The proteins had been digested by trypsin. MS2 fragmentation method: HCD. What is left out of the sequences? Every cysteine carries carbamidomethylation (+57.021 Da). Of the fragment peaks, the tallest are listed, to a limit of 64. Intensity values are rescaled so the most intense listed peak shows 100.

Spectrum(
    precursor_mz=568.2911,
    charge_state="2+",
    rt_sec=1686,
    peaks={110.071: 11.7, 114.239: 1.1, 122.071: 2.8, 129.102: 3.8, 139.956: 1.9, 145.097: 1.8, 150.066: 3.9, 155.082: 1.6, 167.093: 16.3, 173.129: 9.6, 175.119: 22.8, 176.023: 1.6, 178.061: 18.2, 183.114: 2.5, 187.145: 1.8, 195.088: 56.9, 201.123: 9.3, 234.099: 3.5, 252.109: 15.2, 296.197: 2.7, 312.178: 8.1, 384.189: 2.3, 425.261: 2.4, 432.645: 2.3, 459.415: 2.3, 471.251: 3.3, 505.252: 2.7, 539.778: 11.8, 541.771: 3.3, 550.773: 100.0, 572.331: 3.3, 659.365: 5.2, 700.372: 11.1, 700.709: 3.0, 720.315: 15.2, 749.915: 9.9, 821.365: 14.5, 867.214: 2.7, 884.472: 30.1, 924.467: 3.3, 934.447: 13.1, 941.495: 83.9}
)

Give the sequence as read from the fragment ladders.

The neutral mass is 1134.568 Da for the 2+ precursor at m/z 568.2911.

The y ladder begins at 19.018 (water plus a proton) and is read from the C-terminus:
y1 175.119: +156.101 = R
y2 312.178: +137.059 = H
y3 425.261: +113.083 = L/I
y4 572.331: +147.070 = F
y5 659.365: +87.034 = S
y7 884.472: +225.107 = a mass that would fit P + Q
y8 941.495: +57.023 = G
Gap from the last y ion to MH+: 194.08 = a mass that would fit G + H

b series, N-terminal residue first, counted from a proton (1.007):
b2 195.088: +194.081 = a mass that would fit G + H
b3 252.109: +57.021 = G

These singly charged ions give only part of the sequence: <194.081>G<225.107>SFLHR. Read L as L or I.

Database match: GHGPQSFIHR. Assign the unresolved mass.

194.081 = GH (calculated 194.080)
225.107 = PQ (calculated 225.111)
Peptide mass: 1134.568 Da (calculated).

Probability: 0.99
Peaks accounted for:
ion	m/z
y8	941.495
b2	195.088
y7	884.472
y1	175.119
a2	167.093
b3	252.109
y9++	539.778
H immonium	110.071
y2	312.178
y5	659.365
b3-H2O	234.099
y8++	471.251
y8-NH3	924.467
y4	572.331
y3	425.261
int. GP	155.082